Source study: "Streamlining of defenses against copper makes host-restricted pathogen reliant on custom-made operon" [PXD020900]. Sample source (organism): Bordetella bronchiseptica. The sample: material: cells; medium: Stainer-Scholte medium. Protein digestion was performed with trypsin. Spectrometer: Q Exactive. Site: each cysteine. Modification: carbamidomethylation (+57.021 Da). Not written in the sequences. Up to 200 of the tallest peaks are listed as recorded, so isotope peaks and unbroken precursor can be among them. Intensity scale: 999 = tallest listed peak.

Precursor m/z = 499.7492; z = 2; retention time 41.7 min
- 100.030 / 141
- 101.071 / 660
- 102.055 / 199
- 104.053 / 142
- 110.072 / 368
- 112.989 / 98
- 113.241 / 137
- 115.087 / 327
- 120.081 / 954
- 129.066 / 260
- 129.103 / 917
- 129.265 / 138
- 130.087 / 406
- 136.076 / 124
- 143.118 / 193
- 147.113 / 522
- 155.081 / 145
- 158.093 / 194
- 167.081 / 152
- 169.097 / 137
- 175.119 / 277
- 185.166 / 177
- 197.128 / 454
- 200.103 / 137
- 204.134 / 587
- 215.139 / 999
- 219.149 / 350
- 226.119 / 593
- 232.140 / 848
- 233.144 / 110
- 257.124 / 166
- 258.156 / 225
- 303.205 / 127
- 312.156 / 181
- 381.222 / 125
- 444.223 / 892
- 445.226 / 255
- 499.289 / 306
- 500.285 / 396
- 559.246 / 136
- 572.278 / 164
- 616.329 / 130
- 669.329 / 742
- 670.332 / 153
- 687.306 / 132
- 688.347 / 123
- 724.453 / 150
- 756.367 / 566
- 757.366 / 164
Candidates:
#1 EISPQPDGR [0.99]
Intensity explained: 40%
Backbone bonds with an ion: 6 of 8
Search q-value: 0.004
Protein: Aspartokinase (L490_1512, A0ABR4R9W2)
Residues: 65-73
Observed mass: 997.484 Da
Ions assigned: Q immonium (101.07); a1 (102.06); y1-NH3 (158.09); y1 (175.12); a2 (215.14); y2 (232.14); y2 13C (233.14); b3-H2O (312.16); y4 (444.22); y4 13C (445.23); y5 (572.28); y6 (669.33); y6 13C (670.33); y7 (756.37); y7 13C (757.37)